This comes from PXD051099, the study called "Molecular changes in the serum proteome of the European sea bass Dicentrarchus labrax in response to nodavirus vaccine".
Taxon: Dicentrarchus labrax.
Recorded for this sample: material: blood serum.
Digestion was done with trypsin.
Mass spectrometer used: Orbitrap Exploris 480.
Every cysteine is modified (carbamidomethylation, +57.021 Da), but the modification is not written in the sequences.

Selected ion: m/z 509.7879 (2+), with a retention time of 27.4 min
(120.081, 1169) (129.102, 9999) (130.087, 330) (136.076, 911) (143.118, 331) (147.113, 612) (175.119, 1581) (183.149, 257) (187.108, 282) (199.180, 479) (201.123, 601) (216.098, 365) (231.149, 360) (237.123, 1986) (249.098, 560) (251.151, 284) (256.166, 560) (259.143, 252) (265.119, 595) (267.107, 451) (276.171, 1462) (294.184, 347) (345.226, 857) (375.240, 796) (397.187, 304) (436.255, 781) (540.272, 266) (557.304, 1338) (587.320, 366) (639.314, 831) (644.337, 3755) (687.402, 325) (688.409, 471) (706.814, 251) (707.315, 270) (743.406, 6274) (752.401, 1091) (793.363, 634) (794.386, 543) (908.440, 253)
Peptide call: FKVSPDVAR (prob. 99%)
Precursor error: +0.5 ppm
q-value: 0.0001
Order not fixed by the main ion series: P5-D6, V7-A8
Fragment assignments: 175.119 y1, 345.226 y3, 557.304 y5, 644.337 y6, 743.406 y7, 436.255 y8^2, 276.171 b2, 375.240 b3, 259.143 b2-NH3, 187.108 internal VS, 120.081 imm F